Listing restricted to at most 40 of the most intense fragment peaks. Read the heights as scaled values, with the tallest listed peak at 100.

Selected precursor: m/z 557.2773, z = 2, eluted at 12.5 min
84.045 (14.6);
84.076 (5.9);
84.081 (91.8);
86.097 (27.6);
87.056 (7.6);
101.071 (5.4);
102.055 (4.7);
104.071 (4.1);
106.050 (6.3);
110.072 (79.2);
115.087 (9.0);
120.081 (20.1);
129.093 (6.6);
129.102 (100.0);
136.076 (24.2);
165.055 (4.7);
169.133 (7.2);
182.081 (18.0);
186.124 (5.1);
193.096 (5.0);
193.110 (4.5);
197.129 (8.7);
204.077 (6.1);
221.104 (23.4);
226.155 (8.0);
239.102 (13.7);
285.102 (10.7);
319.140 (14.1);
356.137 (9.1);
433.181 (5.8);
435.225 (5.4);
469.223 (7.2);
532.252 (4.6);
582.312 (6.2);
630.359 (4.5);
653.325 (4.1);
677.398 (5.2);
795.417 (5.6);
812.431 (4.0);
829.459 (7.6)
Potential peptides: {"M(+15.99)HALLVNHY": 0.98}
PTMs: oxidation on M1
Elemental formula: C50H76N14O13S
Precursor error: -3.3 ppm
Protein match: All-trans-retinol 13,14-reductase (RETSAT, Q6NUM9)
Position in protein: 277-285
Annotated peaks: imm L/I (86.097), imm N (87.056), imm H (110.072), imm Y (136.076), y(1) (182.081), b(2)-CH4SO (221.104), b(2) (285.102), y(2) (319.140), b(3) (356.137), y(3) (433.181), b(4) (469.223), y(4) (532.252), b(5) (582.312), b(7) (795.417), y(7)-NH3 (812.431), y(7) (829.459)

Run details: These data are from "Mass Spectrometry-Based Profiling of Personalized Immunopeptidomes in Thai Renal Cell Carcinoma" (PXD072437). organism=Homo sapiens. Experimental condition: material: kidney tumour tissue; clinical group: renal cell carcinoma; extract: HLA class I immunopeptides (W6/32 immunoprecipitation); fraction: 2. No enzymatic digestion preceded the measurement of these peptides. The mass spectrometer was Q Exactive HF.